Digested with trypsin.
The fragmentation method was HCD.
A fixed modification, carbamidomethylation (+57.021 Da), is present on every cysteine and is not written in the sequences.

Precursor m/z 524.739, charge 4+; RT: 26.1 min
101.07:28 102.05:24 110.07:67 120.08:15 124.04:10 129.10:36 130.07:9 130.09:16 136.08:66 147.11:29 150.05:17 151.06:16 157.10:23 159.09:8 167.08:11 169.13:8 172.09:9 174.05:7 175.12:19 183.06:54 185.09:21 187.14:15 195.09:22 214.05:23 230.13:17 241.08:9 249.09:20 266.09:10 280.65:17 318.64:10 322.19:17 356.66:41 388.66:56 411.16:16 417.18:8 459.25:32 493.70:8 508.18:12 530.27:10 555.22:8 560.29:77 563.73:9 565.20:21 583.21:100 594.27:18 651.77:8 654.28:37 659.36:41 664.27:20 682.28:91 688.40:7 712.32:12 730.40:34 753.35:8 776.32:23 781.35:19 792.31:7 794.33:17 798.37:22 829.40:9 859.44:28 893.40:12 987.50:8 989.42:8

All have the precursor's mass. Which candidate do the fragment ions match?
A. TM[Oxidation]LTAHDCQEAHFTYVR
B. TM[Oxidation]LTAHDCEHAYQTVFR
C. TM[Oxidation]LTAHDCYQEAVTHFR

It is C, TM[Oxidation]LTAHDCYQEAVTHFR. Tally of matched b and y ions: 2 for A, 3 for B and 12 for C.

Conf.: 99%
Identified fragments: imm(Q) = 101.07; imm(E) = 102.05; imm(H) = 110.07; imm(F) = 120.08; imm(Y) = 136.08; y1 = 175.12; b2-CH4SO = 185.09; y3(2+) = 230.13; b2 = 249.09; y4(2+) = 280.65; y2 = 322.19; y3 = 459.25; b9(2+) = 555.22; y4 = 560.29; y5 = 659.36; y6 = 730.40; y7 = 859.44; y8 = 987.50